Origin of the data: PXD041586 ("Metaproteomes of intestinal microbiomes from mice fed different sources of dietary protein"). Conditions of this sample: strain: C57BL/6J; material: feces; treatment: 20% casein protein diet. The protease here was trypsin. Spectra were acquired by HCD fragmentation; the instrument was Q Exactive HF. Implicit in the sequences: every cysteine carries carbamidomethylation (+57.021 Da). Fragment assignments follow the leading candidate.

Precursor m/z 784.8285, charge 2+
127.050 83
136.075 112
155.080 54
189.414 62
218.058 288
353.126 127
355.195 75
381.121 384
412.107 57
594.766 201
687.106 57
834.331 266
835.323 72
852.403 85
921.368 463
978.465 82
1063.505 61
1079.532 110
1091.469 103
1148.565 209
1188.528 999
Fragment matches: y7+ 834.331 | y8+ 921.368 | y10+ 1091.469 | y11+ 1188.528 | y11++ 594.766 | b2+ 218.058 | b3+ 381.121 | a3+ 353.126 | int. PG 155.080 | int. PGIS 355.195 | Imm-Y 136.075
Top candidate: CGYPGISPEDCASR
P(correct): 0.90
PTMs: only the fixed ones
Chemical formula: C63H97N19O24S2
Monoisotopic mass: 1567.6395 Da
Explained intensity: 78%
Bonds covered: 5 of 13
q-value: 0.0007
Source protein: Trefoil factor 2 (Tff2, Q03404)
Residues: 91-104
Measured neutral mass: 1567.642 Da
Order not fixed by the main ion series: C1-G2, G5-I6, P8-R14